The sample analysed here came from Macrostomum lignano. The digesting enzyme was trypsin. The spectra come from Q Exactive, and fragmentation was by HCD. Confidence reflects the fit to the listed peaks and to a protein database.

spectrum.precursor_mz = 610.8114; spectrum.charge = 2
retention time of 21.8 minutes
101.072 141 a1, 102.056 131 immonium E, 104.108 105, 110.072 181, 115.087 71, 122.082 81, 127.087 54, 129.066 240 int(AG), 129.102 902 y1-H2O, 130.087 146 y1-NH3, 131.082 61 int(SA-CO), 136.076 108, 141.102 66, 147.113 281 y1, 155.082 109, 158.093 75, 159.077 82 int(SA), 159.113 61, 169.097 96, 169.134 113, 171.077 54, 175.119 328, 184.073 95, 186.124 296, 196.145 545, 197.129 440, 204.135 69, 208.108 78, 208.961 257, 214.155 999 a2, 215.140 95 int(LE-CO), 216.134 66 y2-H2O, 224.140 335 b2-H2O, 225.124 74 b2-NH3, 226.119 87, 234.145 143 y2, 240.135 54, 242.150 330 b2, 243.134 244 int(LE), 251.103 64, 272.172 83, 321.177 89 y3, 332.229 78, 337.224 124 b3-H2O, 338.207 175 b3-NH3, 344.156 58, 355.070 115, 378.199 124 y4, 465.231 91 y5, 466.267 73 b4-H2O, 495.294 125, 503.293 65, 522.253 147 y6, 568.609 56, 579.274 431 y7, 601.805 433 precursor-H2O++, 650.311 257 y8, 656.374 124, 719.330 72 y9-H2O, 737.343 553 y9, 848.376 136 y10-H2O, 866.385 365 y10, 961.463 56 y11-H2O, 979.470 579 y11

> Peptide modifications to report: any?
None to report.

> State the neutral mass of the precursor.
First m/z − 1.00728, then × 2: 1219.608 Da.

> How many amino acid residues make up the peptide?
Residues: 13.

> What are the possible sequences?
QILESAGGSGSSK - near certain, 99%

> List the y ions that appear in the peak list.
y1, y2, y3, y4, y5, y6, y7, y8, y9, y10 and y11.

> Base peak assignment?
Peak at m/z 214.155, assigned a2: the first 2 residues (QI), charge 1+, minus CO.

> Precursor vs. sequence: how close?
The calculated m/z comes out at 610.8095, for an error of +3.1 ppm.

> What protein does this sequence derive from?
Programmed cell death protein 5 (A0A1I8GH38), residues 90 to 102 (shared; other genes: 1).